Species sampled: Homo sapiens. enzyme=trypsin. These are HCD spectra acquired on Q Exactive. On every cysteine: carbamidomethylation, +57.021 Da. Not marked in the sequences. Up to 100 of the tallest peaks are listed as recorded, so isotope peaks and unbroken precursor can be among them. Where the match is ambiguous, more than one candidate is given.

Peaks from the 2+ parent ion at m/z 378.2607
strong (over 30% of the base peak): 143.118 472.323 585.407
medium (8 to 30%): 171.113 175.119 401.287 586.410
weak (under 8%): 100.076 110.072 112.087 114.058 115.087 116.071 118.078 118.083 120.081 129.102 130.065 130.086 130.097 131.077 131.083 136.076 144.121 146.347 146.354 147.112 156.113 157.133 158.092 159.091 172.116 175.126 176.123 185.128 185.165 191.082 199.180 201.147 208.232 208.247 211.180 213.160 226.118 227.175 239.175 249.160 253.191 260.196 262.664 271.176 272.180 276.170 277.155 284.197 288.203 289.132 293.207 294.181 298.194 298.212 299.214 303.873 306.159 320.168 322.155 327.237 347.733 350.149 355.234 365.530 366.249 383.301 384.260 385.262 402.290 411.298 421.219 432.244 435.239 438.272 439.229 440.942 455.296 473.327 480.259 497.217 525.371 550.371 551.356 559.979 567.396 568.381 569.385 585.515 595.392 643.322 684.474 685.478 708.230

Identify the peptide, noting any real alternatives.
AVLALLR (prob. 99%)

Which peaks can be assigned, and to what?
175.119 (y1), 288.203 (y2), 401.287 (y3), 472.323 (y4), 585.407 (y5), 293.207 (y5^2), 684.474 (y6), 171.113 (b2), 284.197 (b3), 355.234 (b4), 158.092 (y1-NH3), 271.176 (y2-NH3), 384.260 (y3-NH3), 455.296 (y4-NH3), 568.381 (y5-NH3), 143.118 (a2), 327.237 (a4), 157.133 (LA-CO internal), 185.128 (LA internal), 185.165 (VL-CO internal), 199.180 (LL-CO internal), 213.160 (VL internal), 227.175 (LL internal), 298.212 (LAL internal), 411.298 (LALL internal), 112.087 (imm R-NH3), 144.121 (a2 isotope), 172.116 (b2 isotope), 176.123 (y1 isotope), 272.180 (y2-NH3 isotope), 299.214 (LAL internal isotope), 385.262 (y3-NH3 isotope), 402.290 (y3 isotope), 473.327 (y4 isotope), 569.385 (y5-NH3 isotope), 586.410 (y5 isotope), 685.478 (y6 isotope)

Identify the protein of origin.
C-type lectin domain family 14 member A (CLEC14A, Q86T13), residues 72 to 78.

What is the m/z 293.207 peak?
The m/z 293.207 peak is y5^2, meaning the last 5 residues (LALLR), charge 2+.

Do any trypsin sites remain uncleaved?
It has none.